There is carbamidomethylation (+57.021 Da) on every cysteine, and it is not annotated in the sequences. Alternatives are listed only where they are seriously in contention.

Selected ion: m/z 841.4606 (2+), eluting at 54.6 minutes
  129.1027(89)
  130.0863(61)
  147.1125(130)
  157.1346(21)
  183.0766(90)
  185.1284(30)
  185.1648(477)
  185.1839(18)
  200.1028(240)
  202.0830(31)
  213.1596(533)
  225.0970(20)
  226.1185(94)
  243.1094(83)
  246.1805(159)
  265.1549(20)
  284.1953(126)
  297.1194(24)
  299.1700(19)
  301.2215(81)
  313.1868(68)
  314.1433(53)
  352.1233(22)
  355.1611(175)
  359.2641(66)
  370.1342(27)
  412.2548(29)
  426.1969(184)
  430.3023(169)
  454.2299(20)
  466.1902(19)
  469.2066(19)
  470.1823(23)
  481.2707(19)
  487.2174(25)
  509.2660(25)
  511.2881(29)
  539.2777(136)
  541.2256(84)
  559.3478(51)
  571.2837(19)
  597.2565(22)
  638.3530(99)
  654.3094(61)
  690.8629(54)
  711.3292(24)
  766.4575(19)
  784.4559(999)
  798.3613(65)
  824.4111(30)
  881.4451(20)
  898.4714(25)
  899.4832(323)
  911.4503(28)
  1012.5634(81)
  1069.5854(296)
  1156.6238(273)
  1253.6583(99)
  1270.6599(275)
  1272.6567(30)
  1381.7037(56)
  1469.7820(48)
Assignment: VLAQNSGLDPQEAIVK [0.99]
Mods: none
Calculated monoisotopic mass: 1680.9046 Da
Precursor mass error: +1.2 ppm
Intensity explained: 85%
Bond coverage: 13 of 15
Species: Dreissena polymorpha
Measured neutral mass: 1680.907 Da
Order taken from the database: V1-L2, P10-Q11
Ions assigned: 129.1027 -> y1-H2O, 130.0863 -> y1-NH3, 147.1125 -> y1, 157.1346 -> int. LA-CO, 185.1284 -> int. LA, 185.1648 -> a2, 200.1028 -> int. AQ, 202.0830 -> int. NS, 213.1596 -> b2, 226.1185 -> int. PQ, 243.1094 -> int. QN, 246.1805 -> y2, 284.1953 -> b3, 313.1868 -> int. LAQ, 314.1433 -> int. AQN, 355.1611 -> int. PQE, 359.2641 -> y3, 412.2548 -> b4, 426.1969 -> int. PQEA, 430.3023 -> y4, 454.2299 -> int. LDPQ, 509.2660 -> b5-NH3, 539.2777 -> int. PQEAI, 559.3478 -> y5, 638.3530 -> int. PQEAIV, 690.8629 -> y13-H2O 2+, 784.4559 -> y7, 881.4451 -> b9-NH3, 898.4714 -> b9, 899.4832 -> y8, 1012.5634 -> y9, 1069.5854 -> y10, 1156.6238 -> y11, 1270.6599 -> y12, 1381.7037 -> y13-NH3

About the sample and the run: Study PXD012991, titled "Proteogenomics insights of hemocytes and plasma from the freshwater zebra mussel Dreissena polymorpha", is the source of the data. Sample: Dreissena polymorpha. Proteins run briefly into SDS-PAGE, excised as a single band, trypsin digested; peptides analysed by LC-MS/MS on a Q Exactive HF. Proteins were proteolysed with trypsin.